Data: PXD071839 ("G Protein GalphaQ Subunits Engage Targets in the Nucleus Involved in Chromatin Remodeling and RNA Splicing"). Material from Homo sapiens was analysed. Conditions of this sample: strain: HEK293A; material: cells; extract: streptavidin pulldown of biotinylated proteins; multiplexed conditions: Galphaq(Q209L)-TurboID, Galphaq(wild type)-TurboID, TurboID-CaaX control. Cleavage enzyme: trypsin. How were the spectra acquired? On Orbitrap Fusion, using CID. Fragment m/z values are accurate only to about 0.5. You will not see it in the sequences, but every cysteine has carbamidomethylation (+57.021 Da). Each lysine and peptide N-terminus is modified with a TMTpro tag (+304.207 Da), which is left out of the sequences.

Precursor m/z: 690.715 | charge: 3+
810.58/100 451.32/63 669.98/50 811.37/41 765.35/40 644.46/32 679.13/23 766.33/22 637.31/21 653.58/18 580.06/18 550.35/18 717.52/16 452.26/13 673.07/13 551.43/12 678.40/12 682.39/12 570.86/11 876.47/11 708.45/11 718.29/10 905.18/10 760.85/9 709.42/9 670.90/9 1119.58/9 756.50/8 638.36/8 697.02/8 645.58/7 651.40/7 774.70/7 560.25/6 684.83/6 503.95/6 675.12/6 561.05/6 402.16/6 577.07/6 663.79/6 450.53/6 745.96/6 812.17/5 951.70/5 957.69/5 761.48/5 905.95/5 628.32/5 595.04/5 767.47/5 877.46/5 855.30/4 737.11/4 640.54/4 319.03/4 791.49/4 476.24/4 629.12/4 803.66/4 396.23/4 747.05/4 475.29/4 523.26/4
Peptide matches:
  TACGAPSGICLQVK [99%]
PTMs: only the fixed ones
Molecular formula: C76[13C]14H154N20[15N]4O26S2
Matched intensity: 52%
Backbone bonds with an ion: 8 of 13
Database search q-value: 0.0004
Protein match: Integrin alpha-6 (ITGA6, P23229)
Neutral mass: 2069.123 Da
Residues the ladder does not order: T1-C3, G4-A5, P6-S7, G8-I9
Fragment assignments: [(451.32, "y(1)"), (550.35, "y(2)"), (678.40, "y(3)"), (791.49, "y(4)"), (396.23, "y(4)^2"), (476.24, "y(5)^2"), (653.58, "y(9)^2"), (717.52, "y(11)^2"), (637.31, "b(3)"), (765.35, "b(5)"), (475.29, "b(7)^2"), (1119.58, "b(9)"), (560.25, "b(9)^2"), (697.02, "b(11)^2"), (760.85, "b(12)^2"), (810.58, "b(13)^2"), (644.46, "y(9)-18^2"), (708.45, "y(11)-18^2"), (452.26, "y(1)+i"), (638.36, "b(3)+i"), (766.33, "b(5)+i")]